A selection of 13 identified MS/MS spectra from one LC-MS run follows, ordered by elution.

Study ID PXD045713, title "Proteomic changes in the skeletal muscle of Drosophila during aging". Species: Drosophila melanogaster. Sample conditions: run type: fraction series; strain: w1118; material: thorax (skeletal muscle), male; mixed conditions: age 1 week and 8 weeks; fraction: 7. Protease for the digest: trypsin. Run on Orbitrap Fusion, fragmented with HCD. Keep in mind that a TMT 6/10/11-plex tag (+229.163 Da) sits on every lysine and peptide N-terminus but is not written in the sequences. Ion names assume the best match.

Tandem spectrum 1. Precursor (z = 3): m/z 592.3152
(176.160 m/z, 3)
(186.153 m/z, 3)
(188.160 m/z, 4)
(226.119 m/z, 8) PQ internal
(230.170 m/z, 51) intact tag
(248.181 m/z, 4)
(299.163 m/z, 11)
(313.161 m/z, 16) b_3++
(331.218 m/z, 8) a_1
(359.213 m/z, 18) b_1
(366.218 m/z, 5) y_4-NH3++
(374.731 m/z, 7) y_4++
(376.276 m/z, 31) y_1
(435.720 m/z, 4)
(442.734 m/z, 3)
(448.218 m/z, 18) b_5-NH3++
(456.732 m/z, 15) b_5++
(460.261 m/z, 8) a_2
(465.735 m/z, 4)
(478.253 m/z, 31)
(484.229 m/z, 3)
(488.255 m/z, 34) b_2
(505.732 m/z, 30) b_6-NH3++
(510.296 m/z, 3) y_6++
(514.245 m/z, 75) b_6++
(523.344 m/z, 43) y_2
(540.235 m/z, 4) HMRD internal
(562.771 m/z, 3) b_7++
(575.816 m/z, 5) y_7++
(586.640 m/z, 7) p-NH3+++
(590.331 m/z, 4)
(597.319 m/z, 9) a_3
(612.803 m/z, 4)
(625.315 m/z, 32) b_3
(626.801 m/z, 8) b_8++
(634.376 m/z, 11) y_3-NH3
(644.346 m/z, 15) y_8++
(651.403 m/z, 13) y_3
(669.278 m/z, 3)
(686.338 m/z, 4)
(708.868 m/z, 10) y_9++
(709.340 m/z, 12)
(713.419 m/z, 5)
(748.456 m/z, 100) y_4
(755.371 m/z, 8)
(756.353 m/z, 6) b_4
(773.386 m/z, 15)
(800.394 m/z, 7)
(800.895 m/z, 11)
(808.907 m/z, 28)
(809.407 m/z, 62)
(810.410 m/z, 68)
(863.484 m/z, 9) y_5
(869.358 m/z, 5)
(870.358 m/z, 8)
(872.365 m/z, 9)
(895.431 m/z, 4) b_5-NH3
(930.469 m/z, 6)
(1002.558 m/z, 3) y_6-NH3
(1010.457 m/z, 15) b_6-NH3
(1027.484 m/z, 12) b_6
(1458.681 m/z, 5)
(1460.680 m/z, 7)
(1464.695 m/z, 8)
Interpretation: EEHMRDPQFK
Confidence: confident

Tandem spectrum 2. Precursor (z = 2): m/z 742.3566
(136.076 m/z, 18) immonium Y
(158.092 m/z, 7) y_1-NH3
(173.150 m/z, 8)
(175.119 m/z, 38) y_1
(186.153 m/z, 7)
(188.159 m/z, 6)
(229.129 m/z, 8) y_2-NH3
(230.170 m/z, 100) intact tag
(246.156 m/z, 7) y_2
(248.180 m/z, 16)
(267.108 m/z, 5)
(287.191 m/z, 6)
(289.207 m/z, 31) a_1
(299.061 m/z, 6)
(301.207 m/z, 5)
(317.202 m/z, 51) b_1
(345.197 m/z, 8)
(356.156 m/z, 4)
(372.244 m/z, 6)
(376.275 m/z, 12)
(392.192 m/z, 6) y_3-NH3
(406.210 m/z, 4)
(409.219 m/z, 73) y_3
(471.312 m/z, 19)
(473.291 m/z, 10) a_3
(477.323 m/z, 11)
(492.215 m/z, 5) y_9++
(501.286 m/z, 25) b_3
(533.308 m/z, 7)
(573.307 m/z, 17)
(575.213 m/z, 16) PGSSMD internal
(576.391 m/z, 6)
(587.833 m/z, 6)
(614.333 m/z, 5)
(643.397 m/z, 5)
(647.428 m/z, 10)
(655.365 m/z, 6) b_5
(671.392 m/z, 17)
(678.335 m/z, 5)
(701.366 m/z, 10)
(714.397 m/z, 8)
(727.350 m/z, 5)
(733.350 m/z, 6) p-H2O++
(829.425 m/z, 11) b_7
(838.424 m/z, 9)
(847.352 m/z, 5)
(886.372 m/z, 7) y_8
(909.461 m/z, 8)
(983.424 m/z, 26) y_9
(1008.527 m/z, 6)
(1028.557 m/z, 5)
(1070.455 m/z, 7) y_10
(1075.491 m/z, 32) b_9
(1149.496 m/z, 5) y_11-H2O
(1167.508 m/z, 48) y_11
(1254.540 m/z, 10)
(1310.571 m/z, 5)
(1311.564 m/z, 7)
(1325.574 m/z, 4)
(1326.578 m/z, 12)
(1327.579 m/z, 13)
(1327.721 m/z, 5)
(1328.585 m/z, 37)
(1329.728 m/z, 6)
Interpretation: SPSPGSSMDYAR
Confidence: confident
Probable second peptide in the scan: DIDQHAVTK, charge 2, m/z 742.93; its peaks: y_1 376.275, y_2 477.323, b_3 573.307, y_3 576.391, y_4 647.428, b_4 701.366, b_5 838.424, b_6 909.461, b_7 1008.527

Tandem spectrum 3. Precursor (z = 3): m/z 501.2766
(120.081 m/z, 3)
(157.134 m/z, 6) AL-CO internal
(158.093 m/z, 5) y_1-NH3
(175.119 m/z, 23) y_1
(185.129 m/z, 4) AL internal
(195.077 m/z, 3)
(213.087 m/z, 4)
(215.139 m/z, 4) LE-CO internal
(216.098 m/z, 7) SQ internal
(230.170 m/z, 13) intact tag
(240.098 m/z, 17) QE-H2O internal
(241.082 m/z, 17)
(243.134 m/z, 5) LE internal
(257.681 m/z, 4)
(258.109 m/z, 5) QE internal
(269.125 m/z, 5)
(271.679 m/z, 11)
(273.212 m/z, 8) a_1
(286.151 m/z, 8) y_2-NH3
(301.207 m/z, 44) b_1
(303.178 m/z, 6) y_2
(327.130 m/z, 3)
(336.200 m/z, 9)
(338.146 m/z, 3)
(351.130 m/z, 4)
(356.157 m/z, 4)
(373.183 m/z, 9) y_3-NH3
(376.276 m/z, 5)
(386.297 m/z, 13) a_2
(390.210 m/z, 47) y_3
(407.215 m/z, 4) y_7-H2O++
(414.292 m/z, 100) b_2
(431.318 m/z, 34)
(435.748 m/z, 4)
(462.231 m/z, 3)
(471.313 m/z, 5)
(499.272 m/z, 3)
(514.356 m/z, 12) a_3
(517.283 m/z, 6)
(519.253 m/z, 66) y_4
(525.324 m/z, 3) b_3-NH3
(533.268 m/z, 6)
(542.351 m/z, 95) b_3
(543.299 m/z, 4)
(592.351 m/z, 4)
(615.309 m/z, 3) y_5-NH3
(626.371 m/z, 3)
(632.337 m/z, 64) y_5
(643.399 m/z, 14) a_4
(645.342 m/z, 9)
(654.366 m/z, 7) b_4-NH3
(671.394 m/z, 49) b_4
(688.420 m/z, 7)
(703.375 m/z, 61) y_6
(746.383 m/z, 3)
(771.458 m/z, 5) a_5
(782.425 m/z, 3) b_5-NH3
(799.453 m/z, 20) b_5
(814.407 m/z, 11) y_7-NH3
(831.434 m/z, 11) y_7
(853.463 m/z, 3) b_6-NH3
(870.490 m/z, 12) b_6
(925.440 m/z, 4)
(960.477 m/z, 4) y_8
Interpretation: ALQEQALESQR
Confidence: confident

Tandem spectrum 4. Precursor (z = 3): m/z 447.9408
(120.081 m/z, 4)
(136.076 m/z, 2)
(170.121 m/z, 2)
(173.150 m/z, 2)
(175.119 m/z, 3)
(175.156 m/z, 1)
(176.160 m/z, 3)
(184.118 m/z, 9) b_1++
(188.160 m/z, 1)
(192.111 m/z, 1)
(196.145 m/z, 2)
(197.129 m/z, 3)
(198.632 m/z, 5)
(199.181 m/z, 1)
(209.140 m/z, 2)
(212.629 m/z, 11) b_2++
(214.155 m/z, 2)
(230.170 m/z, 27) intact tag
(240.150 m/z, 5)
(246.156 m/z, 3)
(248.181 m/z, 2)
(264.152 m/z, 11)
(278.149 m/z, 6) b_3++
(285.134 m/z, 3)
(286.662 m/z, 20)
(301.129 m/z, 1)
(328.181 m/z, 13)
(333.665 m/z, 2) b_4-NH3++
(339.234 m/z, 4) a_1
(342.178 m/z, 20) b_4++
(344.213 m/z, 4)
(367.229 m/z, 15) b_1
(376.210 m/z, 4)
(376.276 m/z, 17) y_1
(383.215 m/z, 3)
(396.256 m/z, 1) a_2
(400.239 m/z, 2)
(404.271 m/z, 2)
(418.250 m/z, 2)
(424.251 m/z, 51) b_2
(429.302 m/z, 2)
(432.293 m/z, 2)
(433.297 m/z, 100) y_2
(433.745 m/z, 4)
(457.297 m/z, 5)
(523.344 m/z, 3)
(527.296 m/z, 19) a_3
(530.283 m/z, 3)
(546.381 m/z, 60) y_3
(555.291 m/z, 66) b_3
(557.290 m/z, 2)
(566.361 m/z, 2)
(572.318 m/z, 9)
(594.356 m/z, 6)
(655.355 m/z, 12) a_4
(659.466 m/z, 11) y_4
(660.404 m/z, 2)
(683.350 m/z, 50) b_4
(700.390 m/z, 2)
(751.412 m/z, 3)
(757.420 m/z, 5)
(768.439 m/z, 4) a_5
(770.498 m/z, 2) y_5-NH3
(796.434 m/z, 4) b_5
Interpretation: HGMQILGK
Confidence: confident

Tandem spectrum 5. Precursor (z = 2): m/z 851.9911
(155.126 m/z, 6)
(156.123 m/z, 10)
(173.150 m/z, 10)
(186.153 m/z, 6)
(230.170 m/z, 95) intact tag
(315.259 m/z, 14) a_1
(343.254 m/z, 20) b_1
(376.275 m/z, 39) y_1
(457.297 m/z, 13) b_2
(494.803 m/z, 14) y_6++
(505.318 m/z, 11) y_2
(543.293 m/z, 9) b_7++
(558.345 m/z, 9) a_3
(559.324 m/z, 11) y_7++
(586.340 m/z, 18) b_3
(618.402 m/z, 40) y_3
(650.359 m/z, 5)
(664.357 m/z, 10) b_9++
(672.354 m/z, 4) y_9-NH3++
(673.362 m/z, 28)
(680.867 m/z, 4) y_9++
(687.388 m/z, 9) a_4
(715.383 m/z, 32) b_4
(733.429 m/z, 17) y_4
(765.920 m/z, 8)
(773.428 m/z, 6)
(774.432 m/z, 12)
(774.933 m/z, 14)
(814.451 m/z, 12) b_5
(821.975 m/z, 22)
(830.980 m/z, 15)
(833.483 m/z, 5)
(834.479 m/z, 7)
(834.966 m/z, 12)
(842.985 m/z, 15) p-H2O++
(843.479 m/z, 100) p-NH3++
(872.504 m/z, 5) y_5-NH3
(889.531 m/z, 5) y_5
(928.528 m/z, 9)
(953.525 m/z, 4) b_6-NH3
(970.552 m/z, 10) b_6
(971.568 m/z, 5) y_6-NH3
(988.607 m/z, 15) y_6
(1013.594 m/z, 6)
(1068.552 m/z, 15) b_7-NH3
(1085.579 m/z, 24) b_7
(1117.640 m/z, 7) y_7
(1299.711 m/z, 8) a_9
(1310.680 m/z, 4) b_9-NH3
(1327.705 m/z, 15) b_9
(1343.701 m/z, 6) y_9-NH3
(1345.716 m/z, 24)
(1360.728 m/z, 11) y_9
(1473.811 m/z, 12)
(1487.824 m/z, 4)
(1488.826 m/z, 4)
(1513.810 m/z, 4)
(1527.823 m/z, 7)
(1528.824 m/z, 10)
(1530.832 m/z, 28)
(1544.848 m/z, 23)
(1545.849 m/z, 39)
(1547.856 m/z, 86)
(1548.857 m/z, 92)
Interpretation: LNEEVRDLEK
Confidence: confident

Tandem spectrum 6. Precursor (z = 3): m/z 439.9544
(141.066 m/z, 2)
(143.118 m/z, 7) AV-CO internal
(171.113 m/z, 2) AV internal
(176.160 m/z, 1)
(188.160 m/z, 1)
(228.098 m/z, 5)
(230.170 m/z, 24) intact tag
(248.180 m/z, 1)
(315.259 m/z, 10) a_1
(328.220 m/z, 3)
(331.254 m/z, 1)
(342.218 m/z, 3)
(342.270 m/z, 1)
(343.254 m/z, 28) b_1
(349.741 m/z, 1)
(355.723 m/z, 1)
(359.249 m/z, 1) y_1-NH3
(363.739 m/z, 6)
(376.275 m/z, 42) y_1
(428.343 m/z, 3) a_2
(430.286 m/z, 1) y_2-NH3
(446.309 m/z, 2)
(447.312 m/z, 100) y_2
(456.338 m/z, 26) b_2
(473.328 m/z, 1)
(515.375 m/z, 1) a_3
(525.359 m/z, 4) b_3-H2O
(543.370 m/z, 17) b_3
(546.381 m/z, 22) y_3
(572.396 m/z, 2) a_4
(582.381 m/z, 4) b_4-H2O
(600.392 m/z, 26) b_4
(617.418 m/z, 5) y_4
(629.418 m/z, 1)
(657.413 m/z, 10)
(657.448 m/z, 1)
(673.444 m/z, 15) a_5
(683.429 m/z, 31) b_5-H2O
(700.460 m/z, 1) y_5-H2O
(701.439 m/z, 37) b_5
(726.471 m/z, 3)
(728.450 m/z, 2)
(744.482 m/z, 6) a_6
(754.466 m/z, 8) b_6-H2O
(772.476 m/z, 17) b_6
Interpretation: IISGTAVAK
Confidence: confident

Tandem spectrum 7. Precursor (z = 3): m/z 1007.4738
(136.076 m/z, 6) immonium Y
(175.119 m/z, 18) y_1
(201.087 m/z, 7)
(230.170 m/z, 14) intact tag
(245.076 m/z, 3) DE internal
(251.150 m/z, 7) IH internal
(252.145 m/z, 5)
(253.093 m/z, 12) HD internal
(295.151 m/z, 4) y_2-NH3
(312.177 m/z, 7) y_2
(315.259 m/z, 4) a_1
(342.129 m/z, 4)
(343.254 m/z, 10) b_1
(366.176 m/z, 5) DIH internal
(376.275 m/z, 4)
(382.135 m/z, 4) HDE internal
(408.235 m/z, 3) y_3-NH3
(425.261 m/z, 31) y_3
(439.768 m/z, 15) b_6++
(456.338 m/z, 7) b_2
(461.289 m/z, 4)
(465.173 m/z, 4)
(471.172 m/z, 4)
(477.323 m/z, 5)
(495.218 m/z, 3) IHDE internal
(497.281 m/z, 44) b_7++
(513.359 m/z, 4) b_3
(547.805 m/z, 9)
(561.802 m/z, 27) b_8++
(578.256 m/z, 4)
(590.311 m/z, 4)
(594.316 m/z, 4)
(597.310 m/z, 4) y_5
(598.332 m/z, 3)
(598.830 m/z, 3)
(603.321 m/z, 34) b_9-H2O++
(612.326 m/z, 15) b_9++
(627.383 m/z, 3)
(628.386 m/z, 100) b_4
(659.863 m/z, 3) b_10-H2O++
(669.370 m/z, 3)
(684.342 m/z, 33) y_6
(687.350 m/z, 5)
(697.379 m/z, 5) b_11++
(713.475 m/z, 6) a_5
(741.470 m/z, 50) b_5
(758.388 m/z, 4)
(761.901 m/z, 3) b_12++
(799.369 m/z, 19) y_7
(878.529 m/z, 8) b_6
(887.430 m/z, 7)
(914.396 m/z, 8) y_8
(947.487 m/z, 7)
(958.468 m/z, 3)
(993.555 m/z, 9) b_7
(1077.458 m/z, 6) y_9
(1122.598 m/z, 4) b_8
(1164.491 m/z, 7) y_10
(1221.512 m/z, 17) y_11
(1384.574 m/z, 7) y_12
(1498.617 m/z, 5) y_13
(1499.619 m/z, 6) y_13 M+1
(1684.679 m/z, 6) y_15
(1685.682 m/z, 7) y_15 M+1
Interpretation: LLGDIHDETLGENYGSYDDSGDIHR
Confidence: confident

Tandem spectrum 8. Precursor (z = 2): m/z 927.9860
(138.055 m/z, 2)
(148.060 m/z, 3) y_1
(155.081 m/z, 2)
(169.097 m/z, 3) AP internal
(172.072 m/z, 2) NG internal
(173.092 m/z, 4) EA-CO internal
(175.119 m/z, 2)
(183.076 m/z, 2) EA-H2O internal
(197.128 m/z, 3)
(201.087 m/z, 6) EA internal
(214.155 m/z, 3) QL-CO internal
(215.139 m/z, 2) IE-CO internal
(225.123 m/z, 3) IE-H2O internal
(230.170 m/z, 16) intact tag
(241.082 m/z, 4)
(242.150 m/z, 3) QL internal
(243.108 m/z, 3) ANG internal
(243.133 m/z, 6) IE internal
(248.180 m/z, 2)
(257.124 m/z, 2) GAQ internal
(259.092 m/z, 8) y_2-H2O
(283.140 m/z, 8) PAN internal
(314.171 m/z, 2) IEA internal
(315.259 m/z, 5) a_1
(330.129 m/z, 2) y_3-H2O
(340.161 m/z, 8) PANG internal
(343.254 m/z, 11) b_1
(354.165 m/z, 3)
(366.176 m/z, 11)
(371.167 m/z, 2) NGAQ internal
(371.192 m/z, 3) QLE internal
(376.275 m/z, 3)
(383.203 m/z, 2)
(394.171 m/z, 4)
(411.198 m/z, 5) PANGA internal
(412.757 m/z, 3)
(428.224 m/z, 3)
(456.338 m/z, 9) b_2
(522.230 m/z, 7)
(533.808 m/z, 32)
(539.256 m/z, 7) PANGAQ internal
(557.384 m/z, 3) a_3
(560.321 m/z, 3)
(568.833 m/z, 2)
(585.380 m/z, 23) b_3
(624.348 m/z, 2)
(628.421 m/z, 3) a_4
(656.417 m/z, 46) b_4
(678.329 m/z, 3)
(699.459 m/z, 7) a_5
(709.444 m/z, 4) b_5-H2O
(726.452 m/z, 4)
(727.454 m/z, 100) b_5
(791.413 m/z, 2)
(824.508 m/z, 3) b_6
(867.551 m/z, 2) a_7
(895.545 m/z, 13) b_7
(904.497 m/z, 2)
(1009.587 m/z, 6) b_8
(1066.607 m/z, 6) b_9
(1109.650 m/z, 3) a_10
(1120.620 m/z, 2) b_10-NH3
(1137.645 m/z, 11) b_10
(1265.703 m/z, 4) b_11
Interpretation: IIEAAPANGAQLEAEE
Confidence: confident

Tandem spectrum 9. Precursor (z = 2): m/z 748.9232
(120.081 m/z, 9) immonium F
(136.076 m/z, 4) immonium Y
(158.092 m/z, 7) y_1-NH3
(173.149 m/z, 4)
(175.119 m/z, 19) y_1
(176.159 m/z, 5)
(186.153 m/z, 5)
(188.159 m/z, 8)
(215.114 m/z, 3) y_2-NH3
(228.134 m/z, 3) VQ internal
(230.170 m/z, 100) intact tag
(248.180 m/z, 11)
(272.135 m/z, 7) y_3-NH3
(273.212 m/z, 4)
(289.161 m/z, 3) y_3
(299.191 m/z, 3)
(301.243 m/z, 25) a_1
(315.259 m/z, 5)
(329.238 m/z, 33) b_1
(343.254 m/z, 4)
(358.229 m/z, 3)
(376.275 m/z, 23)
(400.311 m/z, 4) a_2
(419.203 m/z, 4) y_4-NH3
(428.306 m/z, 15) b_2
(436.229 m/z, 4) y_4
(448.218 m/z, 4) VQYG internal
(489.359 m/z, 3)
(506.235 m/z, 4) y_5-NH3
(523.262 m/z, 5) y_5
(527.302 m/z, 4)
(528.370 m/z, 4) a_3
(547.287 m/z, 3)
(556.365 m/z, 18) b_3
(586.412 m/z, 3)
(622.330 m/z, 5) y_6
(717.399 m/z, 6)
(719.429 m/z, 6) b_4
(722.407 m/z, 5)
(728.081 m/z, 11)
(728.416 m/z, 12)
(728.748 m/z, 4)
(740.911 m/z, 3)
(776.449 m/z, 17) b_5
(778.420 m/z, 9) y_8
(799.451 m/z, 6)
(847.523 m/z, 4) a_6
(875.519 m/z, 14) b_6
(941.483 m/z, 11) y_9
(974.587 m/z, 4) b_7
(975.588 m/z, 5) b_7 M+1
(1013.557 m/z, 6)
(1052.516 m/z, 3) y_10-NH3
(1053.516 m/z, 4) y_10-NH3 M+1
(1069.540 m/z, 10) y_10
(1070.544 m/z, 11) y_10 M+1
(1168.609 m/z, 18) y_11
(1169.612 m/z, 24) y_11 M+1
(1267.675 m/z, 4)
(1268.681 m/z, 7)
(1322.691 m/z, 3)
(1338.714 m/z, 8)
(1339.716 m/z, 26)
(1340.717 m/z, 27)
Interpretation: VVQYGVVSFGGR
Confidence: confident

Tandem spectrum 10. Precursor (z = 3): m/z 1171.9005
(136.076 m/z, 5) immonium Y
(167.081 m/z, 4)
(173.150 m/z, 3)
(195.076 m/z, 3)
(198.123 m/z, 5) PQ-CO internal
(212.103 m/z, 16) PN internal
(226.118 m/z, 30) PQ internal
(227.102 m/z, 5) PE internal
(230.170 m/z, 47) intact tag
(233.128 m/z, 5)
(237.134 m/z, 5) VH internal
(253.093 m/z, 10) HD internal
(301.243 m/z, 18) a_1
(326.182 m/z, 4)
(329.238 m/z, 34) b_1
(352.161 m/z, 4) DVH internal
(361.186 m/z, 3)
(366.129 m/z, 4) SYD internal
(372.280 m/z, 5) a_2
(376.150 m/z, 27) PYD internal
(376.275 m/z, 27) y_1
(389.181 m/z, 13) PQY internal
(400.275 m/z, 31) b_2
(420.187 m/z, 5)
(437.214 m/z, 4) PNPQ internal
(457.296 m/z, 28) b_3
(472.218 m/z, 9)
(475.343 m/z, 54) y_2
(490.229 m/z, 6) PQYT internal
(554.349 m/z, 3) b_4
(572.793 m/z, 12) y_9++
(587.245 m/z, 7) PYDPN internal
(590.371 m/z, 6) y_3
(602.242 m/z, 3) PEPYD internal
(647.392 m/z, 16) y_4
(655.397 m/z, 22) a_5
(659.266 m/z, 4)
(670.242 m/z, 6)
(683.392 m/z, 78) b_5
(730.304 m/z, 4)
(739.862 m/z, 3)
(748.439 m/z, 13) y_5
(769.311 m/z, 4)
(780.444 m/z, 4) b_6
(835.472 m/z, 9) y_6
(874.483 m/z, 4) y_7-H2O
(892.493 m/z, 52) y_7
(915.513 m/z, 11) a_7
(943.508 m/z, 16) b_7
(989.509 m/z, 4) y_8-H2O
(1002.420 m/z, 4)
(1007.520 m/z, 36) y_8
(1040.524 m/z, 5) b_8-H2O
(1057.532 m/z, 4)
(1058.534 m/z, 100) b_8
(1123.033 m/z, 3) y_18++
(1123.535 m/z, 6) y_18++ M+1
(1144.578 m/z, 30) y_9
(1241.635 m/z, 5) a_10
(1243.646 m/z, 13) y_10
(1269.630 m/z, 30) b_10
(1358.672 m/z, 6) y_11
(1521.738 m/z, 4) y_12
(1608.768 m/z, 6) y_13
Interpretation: VAGPEPYDPNPQYTFSYDVHDGSTGDVK
Confidence: confident

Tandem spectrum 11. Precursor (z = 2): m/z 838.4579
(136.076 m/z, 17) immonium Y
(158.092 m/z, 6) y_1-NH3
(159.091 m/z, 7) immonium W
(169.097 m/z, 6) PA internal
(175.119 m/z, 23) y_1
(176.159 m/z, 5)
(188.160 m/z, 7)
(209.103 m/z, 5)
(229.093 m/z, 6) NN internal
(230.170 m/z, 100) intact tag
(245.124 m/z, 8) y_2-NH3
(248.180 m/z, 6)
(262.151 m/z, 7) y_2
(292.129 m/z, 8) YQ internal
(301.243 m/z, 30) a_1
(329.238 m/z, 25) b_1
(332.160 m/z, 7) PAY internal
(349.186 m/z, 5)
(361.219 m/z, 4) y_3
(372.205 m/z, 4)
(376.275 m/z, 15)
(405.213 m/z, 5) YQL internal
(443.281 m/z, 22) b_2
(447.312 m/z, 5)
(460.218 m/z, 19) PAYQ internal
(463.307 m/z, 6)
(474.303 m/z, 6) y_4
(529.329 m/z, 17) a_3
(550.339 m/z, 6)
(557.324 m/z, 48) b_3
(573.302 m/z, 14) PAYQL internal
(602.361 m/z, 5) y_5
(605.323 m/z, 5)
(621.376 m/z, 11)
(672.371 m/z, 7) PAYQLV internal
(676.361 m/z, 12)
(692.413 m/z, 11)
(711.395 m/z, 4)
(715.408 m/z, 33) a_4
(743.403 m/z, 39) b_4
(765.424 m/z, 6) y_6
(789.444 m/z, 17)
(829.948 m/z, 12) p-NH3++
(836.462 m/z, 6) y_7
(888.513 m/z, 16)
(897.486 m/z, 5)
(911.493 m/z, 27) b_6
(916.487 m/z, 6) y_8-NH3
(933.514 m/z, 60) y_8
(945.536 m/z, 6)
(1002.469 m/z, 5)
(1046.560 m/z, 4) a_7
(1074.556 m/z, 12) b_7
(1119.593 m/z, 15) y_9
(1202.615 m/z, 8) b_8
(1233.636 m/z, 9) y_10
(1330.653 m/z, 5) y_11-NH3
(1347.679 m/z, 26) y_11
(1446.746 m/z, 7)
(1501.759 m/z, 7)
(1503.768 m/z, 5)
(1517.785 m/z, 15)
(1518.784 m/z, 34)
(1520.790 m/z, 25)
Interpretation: VNNWPAYQLVSR
Confidence: confident

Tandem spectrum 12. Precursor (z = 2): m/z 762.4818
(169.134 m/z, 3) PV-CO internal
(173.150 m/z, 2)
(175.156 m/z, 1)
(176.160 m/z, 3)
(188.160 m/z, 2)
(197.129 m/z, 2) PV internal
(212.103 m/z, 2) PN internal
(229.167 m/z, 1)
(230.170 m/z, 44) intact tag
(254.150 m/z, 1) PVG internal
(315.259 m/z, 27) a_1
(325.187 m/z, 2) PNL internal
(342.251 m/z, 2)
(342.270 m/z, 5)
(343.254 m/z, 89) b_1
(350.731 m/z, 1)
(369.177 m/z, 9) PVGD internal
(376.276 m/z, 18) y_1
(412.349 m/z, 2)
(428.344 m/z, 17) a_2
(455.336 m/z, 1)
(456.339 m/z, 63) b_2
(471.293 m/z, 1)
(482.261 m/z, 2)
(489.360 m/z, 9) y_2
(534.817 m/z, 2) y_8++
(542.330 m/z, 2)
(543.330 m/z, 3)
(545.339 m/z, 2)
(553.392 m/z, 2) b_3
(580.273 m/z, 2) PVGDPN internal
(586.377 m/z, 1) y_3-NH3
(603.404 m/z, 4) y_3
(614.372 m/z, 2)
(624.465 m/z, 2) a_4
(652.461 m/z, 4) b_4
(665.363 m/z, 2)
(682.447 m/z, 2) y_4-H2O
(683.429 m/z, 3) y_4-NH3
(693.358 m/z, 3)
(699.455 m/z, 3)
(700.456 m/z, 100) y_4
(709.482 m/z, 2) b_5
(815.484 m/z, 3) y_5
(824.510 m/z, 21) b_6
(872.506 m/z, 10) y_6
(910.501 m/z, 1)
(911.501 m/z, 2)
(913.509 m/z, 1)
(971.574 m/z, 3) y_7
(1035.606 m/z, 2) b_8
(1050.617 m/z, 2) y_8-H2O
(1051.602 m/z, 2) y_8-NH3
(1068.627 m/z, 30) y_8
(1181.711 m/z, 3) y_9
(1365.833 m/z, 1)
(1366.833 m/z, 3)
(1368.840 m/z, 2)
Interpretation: LIPVGDPNLK
Confidence: confident

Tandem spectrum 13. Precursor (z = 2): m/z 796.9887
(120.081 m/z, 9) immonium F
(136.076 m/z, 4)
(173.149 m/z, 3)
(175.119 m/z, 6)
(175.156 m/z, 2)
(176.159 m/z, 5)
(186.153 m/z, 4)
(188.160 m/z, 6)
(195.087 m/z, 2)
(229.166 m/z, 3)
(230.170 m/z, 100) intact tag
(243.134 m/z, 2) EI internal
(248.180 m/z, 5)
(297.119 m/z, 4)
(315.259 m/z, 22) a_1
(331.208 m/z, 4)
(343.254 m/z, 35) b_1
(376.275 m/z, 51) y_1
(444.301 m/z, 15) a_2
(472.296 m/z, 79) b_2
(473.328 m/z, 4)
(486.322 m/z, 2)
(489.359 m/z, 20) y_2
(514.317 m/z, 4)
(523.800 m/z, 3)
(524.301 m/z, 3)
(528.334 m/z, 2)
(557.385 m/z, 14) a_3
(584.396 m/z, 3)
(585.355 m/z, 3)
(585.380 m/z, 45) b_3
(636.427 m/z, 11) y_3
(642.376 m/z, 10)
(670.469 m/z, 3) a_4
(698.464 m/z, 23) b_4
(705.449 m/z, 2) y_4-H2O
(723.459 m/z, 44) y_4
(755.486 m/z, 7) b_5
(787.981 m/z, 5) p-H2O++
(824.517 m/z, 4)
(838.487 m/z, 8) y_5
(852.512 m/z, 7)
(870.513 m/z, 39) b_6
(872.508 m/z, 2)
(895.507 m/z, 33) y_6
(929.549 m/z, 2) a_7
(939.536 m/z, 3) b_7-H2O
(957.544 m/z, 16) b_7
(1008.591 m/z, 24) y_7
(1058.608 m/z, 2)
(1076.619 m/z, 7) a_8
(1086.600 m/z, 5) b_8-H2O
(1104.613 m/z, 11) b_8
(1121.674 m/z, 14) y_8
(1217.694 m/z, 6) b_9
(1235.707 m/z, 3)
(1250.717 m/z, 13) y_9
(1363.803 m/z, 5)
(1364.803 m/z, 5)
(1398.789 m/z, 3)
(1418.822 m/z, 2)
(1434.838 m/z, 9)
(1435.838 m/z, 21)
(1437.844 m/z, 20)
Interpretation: LEILGDSFLK
Confidence: confident